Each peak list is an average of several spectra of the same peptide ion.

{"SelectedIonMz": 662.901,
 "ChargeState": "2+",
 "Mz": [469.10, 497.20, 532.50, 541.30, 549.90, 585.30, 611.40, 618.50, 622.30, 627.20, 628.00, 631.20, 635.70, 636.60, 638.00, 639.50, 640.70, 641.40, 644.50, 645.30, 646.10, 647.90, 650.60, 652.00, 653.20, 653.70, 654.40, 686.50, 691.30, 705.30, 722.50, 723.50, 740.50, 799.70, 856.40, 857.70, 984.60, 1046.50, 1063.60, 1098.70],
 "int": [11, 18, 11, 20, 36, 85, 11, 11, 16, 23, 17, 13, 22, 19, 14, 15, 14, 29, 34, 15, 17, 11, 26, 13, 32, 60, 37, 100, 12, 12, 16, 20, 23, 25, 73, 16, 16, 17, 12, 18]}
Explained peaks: 585.30 = y5 | 686.50 = y6 | 799.70 = y7 | 856.40 = y8 | 984.60 = y9 | 1098.70 = y10 | 549.90 = y10(2+) | 639.50 = b6 | 740.50 = b7 | 1063.60 = b10 | 722.50 = b7-H2O | 723.50 = b7-NH3 | 611.40 = a6 | 653.70 = prec-H2O(2+)
Best match: LINQGLTPLLSR [near certain]
Modifications: none; Molecular formula: C59H105N17O17; Theoretical neutral mass: 1323.7874 Da; Matched intensity: 51%; Bond coverage: 7 of 11; From protein: Uncharacterized protein C16C4.04 (SPCC16C4.04, O74449); Location: 202-213; Species: Schizosaccharomyces pombe

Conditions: Sample from Schizosaccharomyces pombe. Fragmented by CID. The fragment scans are low resolution (about ±0.5 m/z).